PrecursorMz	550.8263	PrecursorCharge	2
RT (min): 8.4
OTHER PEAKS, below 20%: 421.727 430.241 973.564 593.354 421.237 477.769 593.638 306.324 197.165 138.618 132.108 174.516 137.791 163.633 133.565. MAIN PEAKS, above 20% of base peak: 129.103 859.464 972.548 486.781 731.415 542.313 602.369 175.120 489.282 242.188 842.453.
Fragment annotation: 175.120 y1 | 242.188 b2 | 421.237 y7-H2O++ | 421.727 y7-NH3++ | 430.241 y7++ | 477.769 y8-H2O++ | 486.781 y8++ | 489.282 y4 | 542.313 precursor-NH3++ | 602.369 y5 | 731.415 y6 | 842.453 y7-NH3 | 859.464 y7 | 972.548 y8
Call: KLQELKGER - 0.99
PTMs: none
Formula: C47H85N15O15
Precursor error: +2.8 ppm
Matched intensity: 66%
Backbone bonds with an ion: 6 of 8
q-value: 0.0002
From protein: Ribosomal RNA small subunit methyltransferase I (rsmI, A0A1M6HV64)
Measured neutral mass: 1099.638 Da

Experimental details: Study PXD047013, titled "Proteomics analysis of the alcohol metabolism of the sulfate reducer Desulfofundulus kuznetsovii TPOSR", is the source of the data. Sampled organism(s): Desulfofundulus sp. TPOSR. Sample details: strain: TPOSR (DSM 110707); genome: GCF_011393055.1; material: cells; treatment: lactate (20 mM) as electron donor; time: mid-exponential phase. Proteins were digested with trypsin. MS2 spectra: HCD, acquired on Orbitrap Exploris 480.